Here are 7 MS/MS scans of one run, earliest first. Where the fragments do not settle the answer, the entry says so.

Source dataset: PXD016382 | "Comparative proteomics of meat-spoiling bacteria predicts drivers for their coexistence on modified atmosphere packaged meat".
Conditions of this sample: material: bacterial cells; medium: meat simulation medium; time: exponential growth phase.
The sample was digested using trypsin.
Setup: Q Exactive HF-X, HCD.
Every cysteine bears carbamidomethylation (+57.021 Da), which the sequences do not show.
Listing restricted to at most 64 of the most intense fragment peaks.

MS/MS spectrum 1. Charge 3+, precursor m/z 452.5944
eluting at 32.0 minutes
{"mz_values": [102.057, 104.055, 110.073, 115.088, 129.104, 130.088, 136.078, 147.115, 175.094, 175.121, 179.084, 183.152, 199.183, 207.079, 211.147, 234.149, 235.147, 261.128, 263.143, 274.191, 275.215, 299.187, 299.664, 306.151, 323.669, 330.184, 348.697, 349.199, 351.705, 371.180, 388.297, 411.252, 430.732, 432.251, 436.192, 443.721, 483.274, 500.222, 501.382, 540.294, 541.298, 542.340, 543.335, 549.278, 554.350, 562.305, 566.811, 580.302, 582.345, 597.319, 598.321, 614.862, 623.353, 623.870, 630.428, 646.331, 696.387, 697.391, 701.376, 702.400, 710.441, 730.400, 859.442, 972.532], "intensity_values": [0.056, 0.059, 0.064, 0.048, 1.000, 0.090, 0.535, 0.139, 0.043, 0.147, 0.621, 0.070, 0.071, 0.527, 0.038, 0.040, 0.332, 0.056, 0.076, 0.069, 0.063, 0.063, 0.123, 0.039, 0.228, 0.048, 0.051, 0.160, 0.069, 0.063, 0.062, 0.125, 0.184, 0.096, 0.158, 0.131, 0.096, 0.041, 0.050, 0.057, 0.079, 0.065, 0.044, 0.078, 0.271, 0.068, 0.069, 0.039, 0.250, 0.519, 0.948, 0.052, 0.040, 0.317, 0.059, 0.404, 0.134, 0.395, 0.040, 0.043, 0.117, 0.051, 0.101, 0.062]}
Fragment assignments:
102.06  imm E
115.09  a1
129.10  y1-18
130.09  y1-17
147.12  y1
299.19  b2
323.67  y5^2
436.19  y3
483.27  b4
549.28  y4
554.35  a5
582.35  b5
646.33  y5
710.44  b6
Candidates, best first:
1) (+43.01)-VRPSVKPICEK: moderate
Neutral mass: 1354.761 Da

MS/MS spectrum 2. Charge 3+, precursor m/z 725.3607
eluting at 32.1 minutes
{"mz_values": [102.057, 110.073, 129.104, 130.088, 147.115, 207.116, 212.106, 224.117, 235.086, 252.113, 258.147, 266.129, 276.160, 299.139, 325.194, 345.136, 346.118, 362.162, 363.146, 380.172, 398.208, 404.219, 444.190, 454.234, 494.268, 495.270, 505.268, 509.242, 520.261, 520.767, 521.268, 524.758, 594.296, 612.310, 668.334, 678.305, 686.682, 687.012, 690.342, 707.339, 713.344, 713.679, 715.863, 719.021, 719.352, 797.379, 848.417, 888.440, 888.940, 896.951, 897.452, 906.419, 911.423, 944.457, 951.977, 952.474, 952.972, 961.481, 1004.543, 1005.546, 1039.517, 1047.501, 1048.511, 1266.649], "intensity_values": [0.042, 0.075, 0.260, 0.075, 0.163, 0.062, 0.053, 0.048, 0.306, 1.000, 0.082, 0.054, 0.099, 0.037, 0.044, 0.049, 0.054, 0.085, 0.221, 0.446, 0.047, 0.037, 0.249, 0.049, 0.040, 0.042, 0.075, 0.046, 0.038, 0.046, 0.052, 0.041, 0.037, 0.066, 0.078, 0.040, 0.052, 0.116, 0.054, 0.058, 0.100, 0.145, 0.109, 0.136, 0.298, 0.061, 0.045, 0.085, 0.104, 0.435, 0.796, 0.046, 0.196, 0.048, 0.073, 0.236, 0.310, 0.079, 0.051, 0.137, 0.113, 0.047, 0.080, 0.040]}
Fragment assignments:
102.06  imm E
110.07  imm H
129.10  y1-18
130.09  y1-17
147.12  y1
224.12  a2
235.09  b2-17
252.11  b2
258.15  y2-18
266.13  int. HQ
276.16  y2
299.14  int. PSN
362.16  b3-18
363.15  b3-17
380.17  b3
398.21  int. PSNV
404.22  y3
505.27  y4
520.26  y8^2
520.77  y8^2 M+1
521.27  y8^2 M+2
668.33  y5
678.31  b6
719.02  parent-17^3
719.35  parent-17^3 M+1
797.38  y6
848.42  y14^2
888.44  y15-17^2
888.94  y15-17^2 M+1
896.95  y15^2
897.45  y15^2 M+1
906.42  b8
911.42  y7
951.98  y16-18^2
952.47  y16-17^2
952.97  y16-17^2 M+1
1039.52  y8
1266.65  y10
Candidates, best first:
1) NHQPSNVENLKNEYTQEK selected as M+2: very strong
Neutral mass: 2173.060 Da (M+2 peak)

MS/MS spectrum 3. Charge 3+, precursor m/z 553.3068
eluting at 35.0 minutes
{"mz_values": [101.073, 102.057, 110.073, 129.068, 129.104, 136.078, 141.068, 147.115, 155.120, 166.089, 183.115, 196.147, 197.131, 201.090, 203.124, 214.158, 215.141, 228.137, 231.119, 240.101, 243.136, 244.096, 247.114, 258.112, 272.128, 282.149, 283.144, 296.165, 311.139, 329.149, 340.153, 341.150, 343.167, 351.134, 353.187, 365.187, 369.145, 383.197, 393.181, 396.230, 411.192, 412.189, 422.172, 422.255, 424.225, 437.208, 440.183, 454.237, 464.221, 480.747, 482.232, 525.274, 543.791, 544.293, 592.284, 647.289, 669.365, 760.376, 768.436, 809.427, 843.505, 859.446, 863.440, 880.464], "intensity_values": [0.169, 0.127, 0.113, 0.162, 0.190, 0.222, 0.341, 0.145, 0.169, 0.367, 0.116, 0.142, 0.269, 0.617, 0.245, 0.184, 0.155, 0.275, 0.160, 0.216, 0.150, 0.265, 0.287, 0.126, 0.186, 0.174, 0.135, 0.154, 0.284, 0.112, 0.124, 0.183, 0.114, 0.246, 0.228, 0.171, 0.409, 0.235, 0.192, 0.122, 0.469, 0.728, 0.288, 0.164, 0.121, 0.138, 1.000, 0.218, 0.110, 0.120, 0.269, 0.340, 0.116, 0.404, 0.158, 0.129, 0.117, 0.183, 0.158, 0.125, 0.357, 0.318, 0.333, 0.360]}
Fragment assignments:
101.07  a2
102.06  imm E
129.07  b2
129.10  y1-18
147.12  y1
244.10  b3
343.17  b4
422.26  y7^2
843.51  y7
Candidates, best first:
1) AGDVQTEIPQTEIKK selected as M+1: moderate
Neutral mass: 1656.899 Da (M+1 peak)

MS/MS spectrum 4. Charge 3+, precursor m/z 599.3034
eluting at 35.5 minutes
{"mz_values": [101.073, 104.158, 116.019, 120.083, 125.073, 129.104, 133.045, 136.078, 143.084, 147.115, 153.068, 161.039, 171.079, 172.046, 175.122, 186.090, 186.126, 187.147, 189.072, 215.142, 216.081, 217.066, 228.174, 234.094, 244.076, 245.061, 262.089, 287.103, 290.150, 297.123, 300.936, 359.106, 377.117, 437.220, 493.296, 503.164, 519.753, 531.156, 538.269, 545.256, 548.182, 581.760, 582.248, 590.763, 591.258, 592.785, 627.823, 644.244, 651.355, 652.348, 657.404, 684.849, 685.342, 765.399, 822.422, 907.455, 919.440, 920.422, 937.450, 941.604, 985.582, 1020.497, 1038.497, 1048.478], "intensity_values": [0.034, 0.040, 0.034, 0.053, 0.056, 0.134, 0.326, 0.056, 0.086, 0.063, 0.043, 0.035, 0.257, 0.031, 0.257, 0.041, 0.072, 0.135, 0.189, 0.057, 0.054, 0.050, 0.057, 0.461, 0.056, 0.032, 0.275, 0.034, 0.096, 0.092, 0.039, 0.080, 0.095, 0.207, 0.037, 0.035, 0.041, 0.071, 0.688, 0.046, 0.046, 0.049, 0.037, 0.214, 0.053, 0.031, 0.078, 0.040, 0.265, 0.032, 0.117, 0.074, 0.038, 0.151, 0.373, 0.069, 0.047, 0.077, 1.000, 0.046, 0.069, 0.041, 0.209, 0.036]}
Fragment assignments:
101.07  imm Q
136.08  imm Y
175.12  y1
290.15  y2
627.82  y10^2
Candidates, best first:
1) (+43.01)-QEQIPNEVYKPHDR: weak
Neutral mass: 1794.888 Da

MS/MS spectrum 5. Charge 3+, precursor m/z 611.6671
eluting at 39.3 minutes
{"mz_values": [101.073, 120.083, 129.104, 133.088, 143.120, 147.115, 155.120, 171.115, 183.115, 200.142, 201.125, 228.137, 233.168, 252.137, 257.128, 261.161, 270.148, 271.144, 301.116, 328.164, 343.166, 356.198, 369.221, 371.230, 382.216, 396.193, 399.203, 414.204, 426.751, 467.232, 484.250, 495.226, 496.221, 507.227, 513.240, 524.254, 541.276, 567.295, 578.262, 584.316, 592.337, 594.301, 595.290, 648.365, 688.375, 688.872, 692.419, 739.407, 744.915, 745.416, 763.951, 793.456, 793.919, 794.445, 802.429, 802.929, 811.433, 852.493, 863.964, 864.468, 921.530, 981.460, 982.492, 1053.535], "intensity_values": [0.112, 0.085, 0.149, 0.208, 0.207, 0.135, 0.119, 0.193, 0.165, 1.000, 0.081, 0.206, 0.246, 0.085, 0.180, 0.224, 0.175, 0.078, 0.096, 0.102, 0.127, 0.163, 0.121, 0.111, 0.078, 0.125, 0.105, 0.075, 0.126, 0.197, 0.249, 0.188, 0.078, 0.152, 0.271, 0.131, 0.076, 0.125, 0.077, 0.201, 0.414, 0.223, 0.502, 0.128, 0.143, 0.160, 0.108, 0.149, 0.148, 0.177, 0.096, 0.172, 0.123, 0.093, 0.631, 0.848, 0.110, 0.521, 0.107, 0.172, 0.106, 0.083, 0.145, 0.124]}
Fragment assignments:
101.07  imm Q
129.10  y1-18
147.12  y1
200.14  a2
228.14  b2
343.17  b3
688.38  y12^2
688.87  y12^2 M+1
744.92  y13^2
745.42  y13^2 M+1
793.92  y14-17^2
802.43  y14^2
802.93  y14^2 M+1
Candidates, best first:
1) NIDILIRDDGSKDQTK selected as M+2: moderate
Neutral mass: 1831.979 Da (M+2 peak)

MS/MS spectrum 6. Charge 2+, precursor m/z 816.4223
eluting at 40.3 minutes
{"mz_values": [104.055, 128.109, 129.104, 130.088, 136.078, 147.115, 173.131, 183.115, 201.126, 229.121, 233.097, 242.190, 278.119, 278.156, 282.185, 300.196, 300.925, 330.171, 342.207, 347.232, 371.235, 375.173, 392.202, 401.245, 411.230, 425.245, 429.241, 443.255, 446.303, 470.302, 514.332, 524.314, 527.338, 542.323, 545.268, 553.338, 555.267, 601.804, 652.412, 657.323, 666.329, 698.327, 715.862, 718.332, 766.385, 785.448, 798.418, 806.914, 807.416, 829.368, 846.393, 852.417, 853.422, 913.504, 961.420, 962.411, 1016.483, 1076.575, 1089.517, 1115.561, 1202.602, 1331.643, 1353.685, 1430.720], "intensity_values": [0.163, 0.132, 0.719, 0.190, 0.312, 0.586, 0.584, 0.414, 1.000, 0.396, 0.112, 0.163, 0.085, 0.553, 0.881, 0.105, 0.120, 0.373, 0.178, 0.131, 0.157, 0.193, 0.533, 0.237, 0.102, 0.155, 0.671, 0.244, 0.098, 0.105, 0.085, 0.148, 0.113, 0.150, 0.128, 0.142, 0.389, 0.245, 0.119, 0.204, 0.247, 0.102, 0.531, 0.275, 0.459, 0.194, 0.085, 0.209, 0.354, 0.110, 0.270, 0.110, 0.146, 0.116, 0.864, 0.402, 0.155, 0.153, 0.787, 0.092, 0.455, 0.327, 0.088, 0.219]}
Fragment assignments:
104.06  imm M
129.10  y1-18
130.09  y1-17
136.08  imm Y
147.12  y1
173.13  a2
183.12  b2-18
201.13  b2
229.12  int. VE
242.19  int. LK
278.12  int. YN
278.16  y2
282.19  b3-18
300.20  b3
330.17  int. TVE
342.21  int. VEL
371.24  int. ELK
375.17  y3-17
392.20  y3
401.25  a4
411.23  b4-18
429.24  b4
443.26  int. TVEL
470.30  int. VELK
514.33  a5
524.31  b5-18
542.32  b5
545.27  y8^2
555.27  y4
601.80  y9^2
652.41  b6-18
657.32  y10-18^2
666.33  y10^2
715.86  y11^2
718.33  y5
766.39  y12^2
785.45  b7
806.91  parent-18^2
807.42  parent-17^2
829.37  y6-17
846.39  y6
913.50  b8
961.42  y7
1076.58  b9
1089.52  y8
1202.60  y9
1331.64  y10
1353.69  b11
1430.72  y11
Candidates, best first:
1) VTVELKDQYYNMK selected as M+1: very strong
Neutral mass: 1630.830 Da (M+1 peak)

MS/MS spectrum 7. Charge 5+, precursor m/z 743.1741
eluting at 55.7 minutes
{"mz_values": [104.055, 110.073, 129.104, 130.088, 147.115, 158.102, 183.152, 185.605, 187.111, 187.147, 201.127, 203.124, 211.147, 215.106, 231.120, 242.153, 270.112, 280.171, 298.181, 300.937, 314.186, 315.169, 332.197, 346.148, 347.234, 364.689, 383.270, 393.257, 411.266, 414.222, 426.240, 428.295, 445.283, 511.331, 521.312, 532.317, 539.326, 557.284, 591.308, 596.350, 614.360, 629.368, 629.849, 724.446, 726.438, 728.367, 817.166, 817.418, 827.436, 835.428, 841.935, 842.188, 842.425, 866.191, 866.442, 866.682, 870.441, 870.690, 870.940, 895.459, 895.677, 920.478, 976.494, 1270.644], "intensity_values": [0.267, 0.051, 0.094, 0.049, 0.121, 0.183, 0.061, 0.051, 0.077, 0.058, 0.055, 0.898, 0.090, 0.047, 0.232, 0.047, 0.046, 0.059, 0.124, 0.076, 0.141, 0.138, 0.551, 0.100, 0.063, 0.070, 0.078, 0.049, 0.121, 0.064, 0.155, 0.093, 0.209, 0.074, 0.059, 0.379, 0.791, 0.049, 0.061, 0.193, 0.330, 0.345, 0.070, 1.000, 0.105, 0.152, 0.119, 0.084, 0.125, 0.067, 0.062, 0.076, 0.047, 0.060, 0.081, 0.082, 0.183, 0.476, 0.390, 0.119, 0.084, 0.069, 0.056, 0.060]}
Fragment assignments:
104.06  imm M
110.07  imm H
129.10  y1-18
130.09  y1-17
147.12  y1
203.12  a2
231.12  b2
346.15  b3
347.23  y3
364.69  y6^2
414.22  y7^2
557.28  y15^3
591.31  y5
728.37  y6
827.44  y7
835.43  y15^2
920.48  y17^2
Candidates, best first:
1) MVDVN(+0.98)TQGPKEEWNLQGIHDFATSAIVHEDSLK selected as M+2: very weak
2) MVDVNTQGPKEEWN(+0.98)LQGIHDFATSAIVHEDSLK selected as M+2: very weak
3) MVDVNTQGPKEEWNLQGIHDFATSAIVHEDSLK selected as M+3: very weak
4) MVDVNTQGPKEEWNLQ(+0.98)GIHDFATSAIVHEDSLK selected as M+2: very weak
Deamidation and a 13C precursor both add about 1 Da.
Neutral mass: 3710.834 Da (M+2 peak)